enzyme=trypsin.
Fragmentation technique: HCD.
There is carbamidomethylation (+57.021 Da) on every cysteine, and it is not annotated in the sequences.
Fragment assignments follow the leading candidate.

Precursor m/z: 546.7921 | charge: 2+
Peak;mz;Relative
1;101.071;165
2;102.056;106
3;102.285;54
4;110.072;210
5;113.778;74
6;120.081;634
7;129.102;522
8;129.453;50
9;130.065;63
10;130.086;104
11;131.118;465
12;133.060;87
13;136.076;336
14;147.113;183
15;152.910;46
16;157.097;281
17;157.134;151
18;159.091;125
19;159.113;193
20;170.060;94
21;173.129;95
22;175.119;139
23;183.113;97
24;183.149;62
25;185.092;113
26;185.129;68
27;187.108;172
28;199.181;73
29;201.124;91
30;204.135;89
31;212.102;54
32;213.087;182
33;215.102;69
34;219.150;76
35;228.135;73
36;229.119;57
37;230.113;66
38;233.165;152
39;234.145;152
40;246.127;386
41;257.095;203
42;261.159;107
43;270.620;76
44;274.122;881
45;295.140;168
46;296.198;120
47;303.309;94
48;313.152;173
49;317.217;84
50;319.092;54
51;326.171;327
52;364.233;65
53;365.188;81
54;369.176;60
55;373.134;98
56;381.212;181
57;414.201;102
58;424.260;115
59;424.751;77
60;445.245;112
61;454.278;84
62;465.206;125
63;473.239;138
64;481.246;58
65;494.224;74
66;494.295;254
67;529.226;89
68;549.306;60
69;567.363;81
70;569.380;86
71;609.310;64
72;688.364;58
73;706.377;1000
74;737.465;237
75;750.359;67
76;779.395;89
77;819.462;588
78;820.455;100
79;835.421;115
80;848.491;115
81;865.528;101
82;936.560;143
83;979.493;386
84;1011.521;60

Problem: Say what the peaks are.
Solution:
147.113,y1 +K
234.145,y2 +S
381.212,y3 +F
494.295,y4 +L
706.377,y6 +PD
819.462,y7 +L
979.493,y8 +C
274.122,b2 +IC
129.102,y1-18
130.086,y1-17
688.364,y6-18
481.246,y8-18^2
246.127,a2
326.171,LPD internal
473.239,PDLF internal
120.081,imm(F)

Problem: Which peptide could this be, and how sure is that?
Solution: ICLPDLFSK (99%)

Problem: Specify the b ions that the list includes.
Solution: b2.

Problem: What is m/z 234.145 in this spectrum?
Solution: What appears at m/z 234.145 is y2, namely the last 2 residues (SK), charge 1+.